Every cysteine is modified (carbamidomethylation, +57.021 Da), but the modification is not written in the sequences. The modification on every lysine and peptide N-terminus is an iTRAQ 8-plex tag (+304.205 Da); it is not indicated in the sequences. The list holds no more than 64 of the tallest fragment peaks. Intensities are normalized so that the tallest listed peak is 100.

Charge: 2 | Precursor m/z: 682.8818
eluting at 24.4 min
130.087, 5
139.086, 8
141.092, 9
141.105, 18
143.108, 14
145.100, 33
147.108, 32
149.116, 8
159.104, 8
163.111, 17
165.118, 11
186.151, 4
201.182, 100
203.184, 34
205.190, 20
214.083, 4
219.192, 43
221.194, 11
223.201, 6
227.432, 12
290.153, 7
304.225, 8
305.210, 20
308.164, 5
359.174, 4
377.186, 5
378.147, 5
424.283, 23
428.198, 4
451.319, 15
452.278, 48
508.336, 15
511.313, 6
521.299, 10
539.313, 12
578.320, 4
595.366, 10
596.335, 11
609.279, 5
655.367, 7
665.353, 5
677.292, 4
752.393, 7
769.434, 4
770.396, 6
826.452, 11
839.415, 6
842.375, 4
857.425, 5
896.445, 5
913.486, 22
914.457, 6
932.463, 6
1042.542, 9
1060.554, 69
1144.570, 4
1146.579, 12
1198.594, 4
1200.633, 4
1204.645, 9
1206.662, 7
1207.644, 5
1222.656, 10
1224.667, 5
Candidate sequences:
#1 FSGSSSGK (99%)
PTMs: only the fixed ones
Elemental formula: C45[13C]14H97N15[15N]2O19
Precursor mass error: -4.9 ppm
Bonds covered: 6 of 7
Residues whose order the peaks leave open: none
Ions assigned:
y1: 451.319
y2: 508.336
y3: 595.366
y5: 769.434
y6: 826.452
y7: 913.486
b1: 452.278
b2: 539.313
b3: 596.335
b5: 770.396
b6: 857.425
b7: 914.457
b2-18: 521.299
b3-18: 578.320
b4-18: 665.353
b5-18: 752.393
b6-18: 839.415
b7-18: 896.445
a1: 424.283
a2: 511.313
tag ion: 305.210

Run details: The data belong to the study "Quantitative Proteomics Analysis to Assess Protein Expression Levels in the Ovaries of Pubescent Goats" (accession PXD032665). Derived from Capra hircus. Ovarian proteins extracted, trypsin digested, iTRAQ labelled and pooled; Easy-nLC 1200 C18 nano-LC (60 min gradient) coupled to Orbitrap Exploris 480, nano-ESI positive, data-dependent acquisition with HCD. Sample details: strain: Anhui white goat; material: ovary; itraq mix: prepubertal and pubertal ovaries. The peptides come from proteins digested with trypsin.